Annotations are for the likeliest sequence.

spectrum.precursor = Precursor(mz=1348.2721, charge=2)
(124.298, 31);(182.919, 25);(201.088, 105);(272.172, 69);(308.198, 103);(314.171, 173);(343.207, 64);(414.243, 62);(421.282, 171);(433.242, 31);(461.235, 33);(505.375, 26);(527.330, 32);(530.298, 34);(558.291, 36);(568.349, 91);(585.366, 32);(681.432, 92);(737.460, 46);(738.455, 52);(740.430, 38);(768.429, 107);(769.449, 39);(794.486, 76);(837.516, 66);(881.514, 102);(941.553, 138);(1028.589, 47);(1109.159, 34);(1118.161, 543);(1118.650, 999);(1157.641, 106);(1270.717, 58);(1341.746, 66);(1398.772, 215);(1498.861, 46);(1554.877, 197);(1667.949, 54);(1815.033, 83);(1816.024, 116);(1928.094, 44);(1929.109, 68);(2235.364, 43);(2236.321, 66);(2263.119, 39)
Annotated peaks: {"272.172": "y2+", "343.207": "y3+", "414.243": "y4+", "527.330": "y5+", "737.460": "y7+", "794.486": "y8+", "941.553": "y9+", "1157.641": "y11+", "1270.717": "y12+", "1341.746": "y13+", "1398.772": "y14+", "1554.877": "y16+", "1667.949": "y17+", "1815.033": "y18+", "1928.094": "y19+", "1118.161": "y22++", "201.088": "b2+", "314.171": "b3+", "461.235": "b4+", "558.291": "b5+", "768.429": "b7+", "881.514": "b8+", "1028.589": "b9+", "740.430": "y15-H2O++", "1109.159": "y22-H2O++", "433.242": "a4+", "530.298": "a5+", "308.198": "int(PPI)", "421.282": "int(PPII)", "568.349": "int(PPIIF)", "681.432": "int(PPIIFL)", "1816.024": "y18+ isotope", "1929.109": "y19+ isotope"}
Matches: {"AEIFPPIIFLGVGALTDFGPLLAAPR": "secure, 99%"}
Modified residues: none
Precursor error: +5.5 ppm
Bonds covered: 19 of 25
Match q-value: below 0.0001
Protein: Sodium ion-translocating decarboxylase, beta subunit (Amuc_0204, B2UM99)
Residues: 260-285
Precursor neutral mass: 2694.530 Da

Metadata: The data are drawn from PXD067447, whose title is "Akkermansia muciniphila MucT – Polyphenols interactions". Sample source (organism): Akkermansia muciniphila ATCC BAA-835. The digesting enzyme was trypsin. These are HCD spectra acquired on Orbitrap Exploris 480.